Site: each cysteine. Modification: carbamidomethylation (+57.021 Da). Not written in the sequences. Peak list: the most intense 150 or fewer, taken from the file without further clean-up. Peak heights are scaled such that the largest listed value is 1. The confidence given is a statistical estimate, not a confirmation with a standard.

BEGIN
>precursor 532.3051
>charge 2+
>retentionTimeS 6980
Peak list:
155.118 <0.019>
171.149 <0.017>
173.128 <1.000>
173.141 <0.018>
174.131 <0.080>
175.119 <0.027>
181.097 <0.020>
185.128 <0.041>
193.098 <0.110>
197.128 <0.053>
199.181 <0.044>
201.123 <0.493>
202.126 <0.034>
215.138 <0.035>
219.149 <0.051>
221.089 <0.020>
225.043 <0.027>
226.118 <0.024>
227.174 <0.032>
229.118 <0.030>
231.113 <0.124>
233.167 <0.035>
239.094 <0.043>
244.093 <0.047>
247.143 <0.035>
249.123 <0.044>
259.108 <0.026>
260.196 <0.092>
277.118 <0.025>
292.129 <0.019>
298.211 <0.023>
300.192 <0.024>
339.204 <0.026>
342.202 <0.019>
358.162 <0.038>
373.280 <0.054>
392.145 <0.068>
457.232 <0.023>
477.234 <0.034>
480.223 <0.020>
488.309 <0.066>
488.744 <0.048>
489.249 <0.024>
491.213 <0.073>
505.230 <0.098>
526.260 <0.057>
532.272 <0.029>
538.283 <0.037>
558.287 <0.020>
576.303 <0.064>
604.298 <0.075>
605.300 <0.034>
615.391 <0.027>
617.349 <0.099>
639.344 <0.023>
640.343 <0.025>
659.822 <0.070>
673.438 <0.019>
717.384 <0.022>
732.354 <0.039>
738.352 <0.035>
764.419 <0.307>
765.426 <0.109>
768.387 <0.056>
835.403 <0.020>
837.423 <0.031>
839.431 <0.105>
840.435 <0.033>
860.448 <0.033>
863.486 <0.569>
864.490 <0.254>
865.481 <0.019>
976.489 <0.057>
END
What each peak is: 173.128: a2 | 174.131: a2 13C | 199.181: int LI-CO | 201.123: b2 | 202.126: b2 13C | 219.149: int VF-CO | 227.174: int LI | 229.118: int DL | 247.143: int VF | 260.196: y2 | 300.192: b3 | 342.202: int DLI | 358.162: int EDL | 373.280: y3 | 392.145: int FED | 488.309: y4 | 491.213: int VFED | 505.230: int FEDL | 558.287: b5-H2O | 576.303: b5 | 617.349: y5 | 764.419: y6 | 765.426: y6 13C | 863.486: y7 | 864.490: y7 13C
Sequence: TVVFEDLIK, 0.99
Modified residues: none
Formula: C50H82N10O15
Error: -0.4 ppm
Matched intensity: 67%
Backbone bonds with an ion: 6 of 8
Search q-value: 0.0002
From protein: Glutamate--tRNA ligase (gltX, O67271)
Position in protein: 154-162
Protein's organism: Aquifex aeolicus
Apparently also in the isolation window: EFGGEVHAEISYTR (3+), giving 175.119: y1 | 277.118: b2 | 526.260: y4 | 639.344: y5 | 768.387: y6 | 839.431: y7 | 976.489: y8

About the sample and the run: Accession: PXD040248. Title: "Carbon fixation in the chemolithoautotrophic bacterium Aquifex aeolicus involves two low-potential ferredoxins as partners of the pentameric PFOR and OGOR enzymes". The sample was obtained from Aquifex aeolicus. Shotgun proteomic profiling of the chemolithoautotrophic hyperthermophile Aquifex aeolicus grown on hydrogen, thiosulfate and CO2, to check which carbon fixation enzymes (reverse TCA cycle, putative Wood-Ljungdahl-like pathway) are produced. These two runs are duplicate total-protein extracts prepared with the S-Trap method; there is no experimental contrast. Sample details: strain: VF5; material: cells; medium: SME mineral medium with H2/CO2 and thiosulfate; time: late exponential phase; extract: soluble fraction. Digestion protease: trypsin. Fragmentation was carried out by HCD, with Q Exactive as the instrument.